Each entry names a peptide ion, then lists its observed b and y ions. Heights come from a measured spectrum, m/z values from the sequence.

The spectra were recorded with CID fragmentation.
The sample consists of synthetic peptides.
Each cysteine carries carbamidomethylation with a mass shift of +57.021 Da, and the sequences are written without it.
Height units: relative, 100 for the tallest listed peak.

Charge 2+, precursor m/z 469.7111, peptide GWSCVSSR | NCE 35
Mz=175.119; intensity=3; annotation=y1
Mz=244.108; intensity=49; annotation=b2
Mz=262.151; intensity=11; annotation=y2
Mz=304.645; intensity=1; annotation=y5 2+
Mz=331.140; intensity=13; annotation=b3
Mz=348.161; intensity=9; annotation=y6 2+
Mz=349.183; intensity=26; annotation=y3
Mz=441.200; intensity=6; annotation=y7 2+
Mz=448.251; intensity=15; annotation=y4
Mz=491.171; intensity=3; annotation=b4
Mz=590.239; intensity=14; annotation=b5
Mz=608.282; intensity=19; annotation=y5
Mz=677.271; intensity=14; annotation=b6
Mz=695.314; intensity=100; annotation=y6
Mz=764.303; intensity=2; annotation=b7
Mz=881.393; intensity=1; annotation=y7

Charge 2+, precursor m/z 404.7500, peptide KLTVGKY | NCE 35
Mz=182.081; intensity=40; annotation=y1
Mz=242.186; intensity=15; annotation=b2
Mz=250.166; intensity=1; annotation=b5 2+
Mz=310.176; intensity=4; annotation=y2
Mz=314.213; intensity=8; annotation=b6 2+
Mz=340.703; intensity=2; annotation=y6 2+
Mz=343.234; intensity=5; annotation=b3
Mz=367.198; intensity=15; annotation=y3
Mz=442.302; intensity=13; annotation=b4
Mz=466.266; intensity=14; annotation=y4
Mz=499.324; intensity=16; annotation=b5
Mz=567.314; intensity=91; annotation=y5
Mz=627.419; intensity=76; annotation=b6
Mz=680.398; intensity=100; annotation=y6

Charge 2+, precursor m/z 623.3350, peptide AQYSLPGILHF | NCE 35
Mz=200.103; intensity=11; annotation=b2
Mz=293.671; intensity=1; annotation=y5 2+
Mz=303.145; intensity=2; annotation=y2
Mz=342.197; intensity=1; annotation=y6 2+
Mz=363.166; intensity=9; annotation=b3
Mz=416.229; intensity=6; annotation=y3
Mz=442.255; intensity=1; annotation=y8 2+
Mz=450.198; intensity=4; annotation=b4
Mz=523.787; intensity=3; annotation=y9 2+
Mz=529.313; intensity=2; annotation=y4
Mz=540.795; intensity=6; annotation=b10 2+
Mz=563.282; intensity=31; annotation=b5
Mz=586.335; intensity=4; annotation=y5
Mz=587.816; intensity=2; annotation=y10 2+
Mz=660.335; intensity=1; annotation=b6
Mz=683.388; intensity=100; annotation=y6
Mz=717.357; intensity=1; annotation=b7
Mz=796.472; intensity=9; annotation=y7
Mz=830.441; intensity=4; annotation=b8
Mz=883.504; intensity=20; annotation=y8
Mz=943.525; intensity=1; annotation=b9
Mz=1046.567; intensity=39; annotation=y9
Mz=1080.584; intensity=1; annotation=b10
Mz=1174.625; intensity=1; annotation=y10

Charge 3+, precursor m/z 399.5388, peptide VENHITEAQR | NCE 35
Mz=152.092; intensity=1; annotation=y2 2+
Mz=175.119; intensity=3; annotation=y1
Mz=187.611; intensity=2; annotation=y3 2+
Mz=229.118; intensity=23; annotation=b2
Mz=240.614; intensity=2; annotation=b4 2+
Mz=252.132; intensity=4; annotation=y4 2+
Mz=297.156; intensity=12; annotation=b5 2+
Mz=303.178; intensity=14; annotation=y2
Mz=343.161; intensity=1; annotation=b3
Mz=347.680; intensity=11; annotation=b6 2+
Mz=359.198; intensity=5; annotation=y6 2+
Mz=374.215; intensity=23; annotation=y3
Mz=412.201; intensity=5; annotation=b7 2+
Mz=427.728; intensity=6; annotation=y7 2+
Mz=447.719; intensity=1; annotation=b8 2+
Mz=480.220; intensity=18; annotation=b4
Mz=484.749; intensity=100; annotation=y8 2+
Mz=503.257; intensity=31; annotation=y4
Mz=511.749; intensity=1; annotation=b9 2+
Mz=549.270; intensity=69; annotation=y9 2+
Mz=593.304; intensity=5; annotation=b5
Mz=604.305; intensity=37; annotation=y5
Mz=694.352; intensity=3; annotation=b6
Mz=717.389; intensity=6; annotation=y6
Mz=823.394; intensity=1; annotation=b7
Mz=854.448; intensity=1; annotation=y7
Mz=894.432; intensity=1; annotation=b8

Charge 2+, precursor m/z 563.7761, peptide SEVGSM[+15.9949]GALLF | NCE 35
Mz=166.086; intensity=22; annotation=y1
Mz=217.082; intensity=19; annotation=b2
Mz=279.170; intensity=31; annotation=y2
Mz=316.150; intensity=11; annotation=b3
Mz=373.172; intensity=5; annotation=b4
Mz=392.254; intensity=15; annotation=y3
Mz=460.204; intensity=12; annotation=b5
Mz=463.292; intensity=10; annotation=y4
Mz=520.313; intensity=31; annotation=y5
Mz=607.239; intensity=18; annotation=b6
Mz=664.261; intensity=5; annotation=b7
Mz=667.348; intensity=15; annotation=y6
Mz=735.298; intensity=23; annotation=b8
Mz=754.380; intensity=8; annotation=y7
Mz=811.402; intensity=25; annotation=y8
Mz=848.382; intensity=66; annotation=b9
Mz=910.470; intensity=2; annotation=y9
Mz=961.466; intensity=100; annotation=b10

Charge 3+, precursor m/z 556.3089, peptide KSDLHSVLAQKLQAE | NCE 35
Mz=166.084; intensity=1; annotation=b3 2+
Mz=216.134; intensity=1; annotation=b2
Mz=219.098; intensity=11; annotation=y2
Mz=291.156; intensity=4; annotation=b5 2+
Mz=331.161; intensity=6; annotation=b3
Mz=334.672; intensity=7; annotation=b6 2+
Mz=347.156; intensity=3; annotation=y3
Mz=358.701; intensity=3; annotation=y6 2+
Mz=384.206; intensity=17; annotation=b7 2+
Mz=394.219; intensity=5; annotation=y7 2+
Mz=440.748; intensity=38; annotation=b8 2+
Mz=444.245; intensity=2; annotation=b4
Mz=450.761; intensity=6; annotation=y8 2+
Mz=460.240; intensity=9; annotation=y4
Mz=476.267; intensity=31; annotation=b9 2+
Mz=500.295; intensity=4; annotation=y9 2+
Mz=540.296; intensity=19; annotation=b10 2+
Mz=543.811; intensity=4; annotation=y10 2+
Mz=581.304; intensity=10; annotation=b5
Mz=588.335; intensity=15; annotation=y5
Mz=604.343; intensity=9; annotation=b11 2+
Mz=612.341; intensity=3; annotation=y11 2+
Mz=660.885; intensity=18; annotation=b12 2+
Mz=668.336; intensity=12; annotation=b6
Mz=668.883; intensity=12; annotation=y12 2+
Mz=716.394; intensity=43; annotation=y6
Mz=724.915; intensity=71; annotation=b13 2+
Mz=726.396; intensity=13; annotation=y13 2+
Mz=760.433; intensity=100; annotation=b14 2+
Mz=767.405; intensity=14; annotation=b7
Mz=769.912; intensity=47; annotation=y14 2+
Mz=787.431; intensity=42; annotation=y7
Mz=880.489; intensity=5; annotation=b8
Mz=900.515; intensity=28; annotation=y8
Mz=951.526; intensity=3; annotation=b9
Mz=999.583; intensity=2; annotation=y9
Mz=1079.584; intensity=2; annotation=b10
Mz=1086.615; intensity=2; annotation=y10
Mz=1207.679; intensity=1; annotation=b11
Mz=1320.763; intensity=1; annotation=b12

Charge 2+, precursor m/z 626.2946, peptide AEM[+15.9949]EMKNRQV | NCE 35
Mz=201.087; intensity=1; annotation=b2
Mz=246.145; intensity=1; annotation=y2
Mz=348.122; intensity=7; annotation=b3
Mz=388.216; intensity=3; annotation=y6 2+
Mz=402.246; intensity=16; annotation=y3
Mz=452.737; intensity=6; annotation=y7 2+
Mz=477.165; intensity=22; annotation=b4
Mz=503.726; intensity=9; annotation=b8 2+
Mz=516.289; intensity=56; annotation=y4
Mz=526.255; intensity=100; annotation=y8 2+
Mz=567.755; intensity=68; annotation=b9 2+
Mz=590.776; intensity=32; annotation=y9 2+
Mz=608.205; intensity=39; annotation=b5
Mz=644.384; intensity=47; annotation=y5
Mz=736.300; intensity=2; annotation=b6
Mz=775.424; intensity=44; annotation=y6
Mz=850.343; intensity=2; annotation=b7
Mz=904.467; intensity=19; annotation=y7
Mz=1006.444; intensity=6; annotation=b8
Mz=1051.502; intensity=4; annotation=y8

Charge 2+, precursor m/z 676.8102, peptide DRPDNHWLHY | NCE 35
Mz=272.135; intensity=5; annotation=b2
Mz=319.140; intensity=36; annotation=y2
Mz=368.162; intensity=2; annotation=b6 2+
Mz=369.188; intensity=5; annotation=b3
Mz=378.185; intensity=1; annotation=y5 2+
Mz=432.224; intensity=10; annotation=y3
Mz=435.206; intensity=1; annotation=y6 2+
Mz=461.202; intensity=10; annotation=b7 2+
Mz=484.215; intensity=28; annotation=b4
Mz=492.720; intensity=1; annotation=y7 2+
Mz=517.744; intensity=19; annotation=b8 2+
Mz=541.246; intensity=3; annotation=y8 2+
Mz=586.273; intensity=100; annotation=b9 2+
Mz=598.258; intensity=8; annotation=b5
Mz=618.303; intensity=13; annotation=y4
Mz=619.297; intensity=88; annotation=y9 2+
Mz=735.317; intensity=22; annotation=b6
Mz=755.362; intensity=4; annotation=y5
Mz=869.405; intensity=25; annotation=y6
Mz=921.396; intensity=28; annotation=b7
Mz=984.432; intensity=3; annotation=y7
Mz=1034.480; intensity=95; annotation=b8
Mz=1081.485; intensity=11; annotation=y8
Mz=1171.539; intensity=1; annotation=b9

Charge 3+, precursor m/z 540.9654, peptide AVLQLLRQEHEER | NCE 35
Mz=171.113; intensity=4; annotation=b2
Mz=175.119; intensity=2; annotation=y1
Mz=217.106; intensity=1; annotation=y3 2+
Mz=284.197; intensity=2; annotation=b3
Mz=285.635; intensity=2; annotation=y4 2+
Mz=304.162; intensity=7; annotation=y2
Mz=350.156; intensity=1; annotation=y5 2+
Mz=397.766; intensity=1; annotation=b7 2+
Mz=412.255; intensity=2; annotation=b4
Mz=414.186; intensity=1; annotation=y6 2+
Mz=433.204; intensity=4; annotation=y3
Mz=461.795; intensity=1; annotation=b8 2+
Mz=492.236; intensity=11; annotation=y7 2+
Mz=525.340; intensity=4; annotation=b5
Mz=526.317; intensity=5; annotation=b9 2+
Mz=548.778; intensity=8; annotation=y8 2+
Mz=570.263; intensity=7; annotation=y4
Mz=594.846; intensity=2; annotation=b10 2+
Mz=605.320; intensity=23; annotation=y9 2+
Mz=638.424; intensity=2; annotation=b6
Mz=659.367; intensity=7; annotation=b11 2+
Mz=669.350; intensity=39; annotation=y10 2+
Mz=699.306; intensity=2; annotation=y5
Mz=723.889; intensity=3; annotation=b12 2+
Mz=725.892; intensity=100; annotation=y11 2+
Mz=775.426; intensity=2; annotation=y12 2+
Mz=794.525; intensity=2; annotation=b7
Mz=827.364; intensity=2; annotation=y6
Mz=922.583; intensity=1; annotation=b8
Mz=983.465; intensity=1; annotation=y7
Mz=1051.626; intensity=1; annotation=b9
Mz=1188.685; intensity=1; annotation=b10